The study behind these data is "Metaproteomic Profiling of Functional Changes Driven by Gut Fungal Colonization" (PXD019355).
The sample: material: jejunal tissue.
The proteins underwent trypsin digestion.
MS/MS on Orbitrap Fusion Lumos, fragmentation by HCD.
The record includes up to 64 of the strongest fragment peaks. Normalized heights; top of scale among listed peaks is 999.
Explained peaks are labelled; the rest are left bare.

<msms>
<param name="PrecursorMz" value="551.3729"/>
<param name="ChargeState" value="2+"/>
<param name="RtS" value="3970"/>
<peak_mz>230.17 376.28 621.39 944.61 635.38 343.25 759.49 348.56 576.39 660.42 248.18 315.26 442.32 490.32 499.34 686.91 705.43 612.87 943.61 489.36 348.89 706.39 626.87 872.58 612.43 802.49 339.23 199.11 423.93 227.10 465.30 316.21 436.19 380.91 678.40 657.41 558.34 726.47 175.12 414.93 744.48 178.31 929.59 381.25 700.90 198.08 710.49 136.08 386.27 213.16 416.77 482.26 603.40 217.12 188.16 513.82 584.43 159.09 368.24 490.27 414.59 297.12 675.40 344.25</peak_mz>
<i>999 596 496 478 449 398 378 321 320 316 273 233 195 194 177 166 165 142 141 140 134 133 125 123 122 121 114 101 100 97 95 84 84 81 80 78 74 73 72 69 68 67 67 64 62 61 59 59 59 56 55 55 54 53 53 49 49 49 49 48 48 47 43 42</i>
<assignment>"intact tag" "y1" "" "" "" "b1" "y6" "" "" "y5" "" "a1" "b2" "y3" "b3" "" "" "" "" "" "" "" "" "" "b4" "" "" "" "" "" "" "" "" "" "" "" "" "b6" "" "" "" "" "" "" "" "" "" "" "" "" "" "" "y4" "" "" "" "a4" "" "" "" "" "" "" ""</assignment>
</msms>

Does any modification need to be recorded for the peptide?
Yes, it carries a TMT 6/10/11-plex tag on the N-terminus and a TMT 6/10/11-plex tag on K7.

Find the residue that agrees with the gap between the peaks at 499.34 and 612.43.
Taking the difference yields 113.09, in agreement with leucine or isoleucine (L/I), residue mass 113.08.

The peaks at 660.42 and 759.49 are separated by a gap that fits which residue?
The step is 99.07; valine (V) has residue mass 99.07 and matches it.

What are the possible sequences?
#1 [TMT6plex]-IVGLGGK[TMT6plex]	95%